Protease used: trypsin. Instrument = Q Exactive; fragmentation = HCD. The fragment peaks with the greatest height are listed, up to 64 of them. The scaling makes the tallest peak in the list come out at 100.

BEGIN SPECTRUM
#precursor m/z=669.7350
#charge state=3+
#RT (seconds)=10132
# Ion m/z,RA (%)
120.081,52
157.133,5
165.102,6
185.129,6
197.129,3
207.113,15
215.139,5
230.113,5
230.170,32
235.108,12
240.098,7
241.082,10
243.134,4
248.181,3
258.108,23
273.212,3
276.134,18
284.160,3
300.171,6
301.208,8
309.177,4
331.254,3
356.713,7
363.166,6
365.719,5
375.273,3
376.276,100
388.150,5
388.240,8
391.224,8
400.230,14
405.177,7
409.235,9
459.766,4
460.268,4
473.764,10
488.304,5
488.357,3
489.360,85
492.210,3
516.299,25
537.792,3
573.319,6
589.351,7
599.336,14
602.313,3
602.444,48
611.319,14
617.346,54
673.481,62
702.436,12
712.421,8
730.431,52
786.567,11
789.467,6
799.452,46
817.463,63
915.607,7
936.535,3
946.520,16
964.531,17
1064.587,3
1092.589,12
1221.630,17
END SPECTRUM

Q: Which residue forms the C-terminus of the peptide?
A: Lysine, symbol K.

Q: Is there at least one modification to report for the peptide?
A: Yes. To be listed: a TMT 6/10/11-plex tag on the N-terminus and a TMT 6/10/11-plex tag on K14.

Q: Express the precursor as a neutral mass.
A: Taking the proton mass 1.00728 off the m/z and then multiplying by 3 gives 2006.183 Da.

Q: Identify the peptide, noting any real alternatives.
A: [TMT6plex]-ASQTLSFQEIALLK[TMT6plex] (99%)

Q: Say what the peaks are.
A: 120.081 -> imm F; 157.133 -> internal IA-CO; 185.129 -> internal IA; 197.129 -> internal TL-H2O; 207.113 -> internal SF-CO; 215.139 -> internal TL; 230.113 -> internal QT; 230.170 -> cleaved tag; 235.108 -> internal SF; 240.098 -> internal QE-H2O; 243.134 -> internal EI; 258.108 -> internal QE; 273.212 -> a(1); 276.134 -> internal FQ; 301.208 -> b(1); 363.166 -> internal SFQ; 376.276 -> y(1); 388.240 -> b(2); 405.177 -> internal FQE; 488.304 -> a(3); 489.360 -> y(2); 492.210 -> internal SFQE; 516.299 -> b(3); 589.351 -> a(4); 599.336 -> b(4)-H2O; 602.444 -> y(3); 617.346 -> b(4); 673.481 -> y(4); 702.436 -> a(5); 712.421 -> b(5)-H2O; 730.431 -> b(5); 786.567 -> y(5); 789.467 -> a(6); 799.452 -> b(6)-H2O; 817.463 -> b(6); 915.607 -> y(6); 936.535 -> a(7); 946.520 -> b(7)-H2O; 964.531 -> b(7); 1064.587 -> a(8); 1092.589 -> b(8); 1221.630 -> b(9)